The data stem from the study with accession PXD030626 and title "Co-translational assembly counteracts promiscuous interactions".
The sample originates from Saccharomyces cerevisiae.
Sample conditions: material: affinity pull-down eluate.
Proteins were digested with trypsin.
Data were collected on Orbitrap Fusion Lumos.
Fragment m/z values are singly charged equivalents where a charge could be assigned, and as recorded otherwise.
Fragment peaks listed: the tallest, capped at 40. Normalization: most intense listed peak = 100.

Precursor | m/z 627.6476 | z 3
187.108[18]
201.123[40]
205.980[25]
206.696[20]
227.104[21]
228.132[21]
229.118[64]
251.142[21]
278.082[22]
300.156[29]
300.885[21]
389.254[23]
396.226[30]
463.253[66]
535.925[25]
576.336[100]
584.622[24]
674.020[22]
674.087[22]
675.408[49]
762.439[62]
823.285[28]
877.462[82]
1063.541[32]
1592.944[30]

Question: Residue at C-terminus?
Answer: K = lysine.

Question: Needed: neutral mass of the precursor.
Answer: Mass (neutral) 1879.921 Da, computed as (m/z − 1.00728) × 3.

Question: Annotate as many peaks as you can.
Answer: 576.34: y5, 877.46: y8, 463.25: y4, 229.12: b2, 762.44: y7, 675.41: y6, 201.12: a2, 1063.54: y9, 300.16: b3, 187.11: int(SV)

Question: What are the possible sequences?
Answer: VEALEEFWDSVLSQTK
Posterior probability: 0.99

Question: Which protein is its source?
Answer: Protein STU2 (STU2, P46675), residues 345 to 360.

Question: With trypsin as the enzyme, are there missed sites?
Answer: Zero missed sites.

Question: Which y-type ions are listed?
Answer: y4, y5, y6, y7, y8 and y9.

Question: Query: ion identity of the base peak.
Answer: The peak at m/z 576.336 is the ion y5, which here means the last 5 residues (LSQTK), charge 1+.